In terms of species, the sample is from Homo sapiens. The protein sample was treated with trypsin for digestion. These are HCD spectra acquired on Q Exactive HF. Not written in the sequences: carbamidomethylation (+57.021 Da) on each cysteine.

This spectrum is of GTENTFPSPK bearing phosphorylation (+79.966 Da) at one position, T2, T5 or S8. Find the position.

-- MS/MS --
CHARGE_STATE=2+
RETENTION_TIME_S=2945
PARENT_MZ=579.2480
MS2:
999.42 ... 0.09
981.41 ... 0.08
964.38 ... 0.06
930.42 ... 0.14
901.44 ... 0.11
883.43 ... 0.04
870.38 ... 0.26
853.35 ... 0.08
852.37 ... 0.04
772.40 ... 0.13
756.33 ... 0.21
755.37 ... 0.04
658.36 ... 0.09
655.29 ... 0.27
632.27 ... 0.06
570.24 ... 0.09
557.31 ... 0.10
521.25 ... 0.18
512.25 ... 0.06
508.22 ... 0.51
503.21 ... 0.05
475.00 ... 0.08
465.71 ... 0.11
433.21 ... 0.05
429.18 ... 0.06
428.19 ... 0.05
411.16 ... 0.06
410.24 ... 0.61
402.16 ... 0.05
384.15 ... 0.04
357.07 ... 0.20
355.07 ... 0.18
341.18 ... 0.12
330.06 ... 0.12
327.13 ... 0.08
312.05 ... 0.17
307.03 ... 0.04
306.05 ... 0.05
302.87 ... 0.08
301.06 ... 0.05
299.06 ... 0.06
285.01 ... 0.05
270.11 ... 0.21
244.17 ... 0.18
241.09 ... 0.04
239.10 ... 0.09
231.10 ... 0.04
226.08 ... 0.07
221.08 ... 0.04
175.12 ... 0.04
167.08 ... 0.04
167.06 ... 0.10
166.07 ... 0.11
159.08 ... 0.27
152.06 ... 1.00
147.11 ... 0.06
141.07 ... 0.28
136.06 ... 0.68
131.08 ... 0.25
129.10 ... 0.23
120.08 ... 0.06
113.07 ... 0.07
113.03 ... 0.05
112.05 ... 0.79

Site assignment: S8 (GTENTFPS(ph)PK). The ions y3 at 411.16, y4 at 508.22 and y5 at 655.29 fit S8 and not T5. Placement on S8 fits b2 at 159.08, y4 at 508.22 and y5 at 655.29; placement on T2 does not.

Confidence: high
Ions assigned:
y1	147.11
y2	244.17
y3	411.16
y4	508.22
y5	655.29
y6	756.33
y7	870.38
y8	999.42
b2	159.08
b4	402.16
b5	503.21
y1-H2O	129.10
y4-H3PO4	410.24
y5-H3PO4	557.31
y6-H3PO4	658.36
y7-H3PO4	772.40
y7-H2O	852.37
y7-NH3	853.35
y8-H3PO4	901.44
y8-H2O	981.41
b2-H2O	141.07
b3-H2O	270.11
b4-H2O	384.15
b6-H2O	632.27
a2	131.08
parent-H2O^2+	570.24
int(TE)	231.10
immonium F	120.08